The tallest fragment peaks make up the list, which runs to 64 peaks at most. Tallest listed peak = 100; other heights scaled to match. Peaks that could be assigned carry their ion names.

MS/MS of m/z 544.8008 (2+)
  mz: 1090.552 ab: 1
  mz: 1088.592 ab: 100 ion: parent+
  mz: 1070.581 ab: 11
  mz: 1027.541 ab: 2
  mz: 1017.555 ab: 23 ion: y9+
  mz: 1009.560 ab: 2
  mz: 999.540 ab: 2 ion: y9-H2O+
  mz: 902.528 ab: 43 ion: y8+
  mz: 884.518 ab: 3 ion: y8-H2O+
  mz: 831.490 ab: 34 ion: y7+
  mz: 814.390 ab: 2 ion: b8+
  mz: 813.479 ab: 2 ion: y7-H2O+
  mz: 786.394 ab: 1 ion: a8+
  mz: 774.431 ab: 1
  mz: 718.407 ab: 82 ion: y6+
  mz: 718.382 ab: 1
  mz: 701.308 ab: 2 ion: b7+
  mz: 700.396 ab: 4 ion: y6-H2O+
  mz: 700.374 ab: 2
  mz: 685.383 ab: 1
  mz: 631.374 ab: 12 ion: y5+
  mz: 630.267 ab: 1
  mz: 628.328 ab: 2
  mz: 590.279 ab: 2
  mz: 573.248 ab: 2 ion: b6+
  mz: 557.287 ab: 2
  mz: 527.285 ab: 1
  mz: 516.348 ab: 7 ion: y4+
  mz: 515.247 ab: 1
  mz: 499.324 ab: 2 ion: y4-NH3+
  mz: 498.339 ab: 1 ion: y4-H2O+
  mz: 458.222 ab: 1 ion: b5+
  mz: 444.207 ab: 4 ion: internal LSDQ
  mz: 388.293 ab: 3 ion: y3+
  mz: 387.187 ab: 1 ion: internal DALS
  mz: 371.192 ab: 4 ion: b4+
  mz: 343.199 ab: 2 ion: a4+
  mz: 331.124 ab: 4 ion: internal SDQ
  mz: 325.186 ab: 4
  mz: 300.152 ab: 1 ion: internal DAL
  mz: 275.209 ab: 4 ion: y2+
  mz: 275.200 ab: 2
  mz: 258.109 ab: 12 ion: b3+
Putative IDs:
* ADALSDQLKK (prob. 99%)
Modified residues: none
Calculated monoisotopic mass: 1087.5873 Da
Intensity explained: 91%
Bonds covered: 8 of 9
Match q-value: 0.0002
From protein: Thioredoxin domain (Amuc_0147, B2ULU7)
Protein's organism: Akkermansia muciniphila
Precursor neutral mass: 1087.587 Da
Cleavage: one end was not made by the enzyme
Stretches of unproven order: none

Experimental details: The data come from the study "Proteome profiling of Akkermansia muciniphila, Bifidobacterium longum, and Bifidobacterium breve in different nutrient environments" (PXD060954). Taxon: Akkermansia muciniphila ATCC BAA-835. Experimental condition: strain: ATCC BAA-835; treatment: monoculture; medium: BHI base medium; material: cell pellet; time: 24 h. The proteins underwent trypsin digestion. Measurements were performed with timsTOF Pro as the instrument.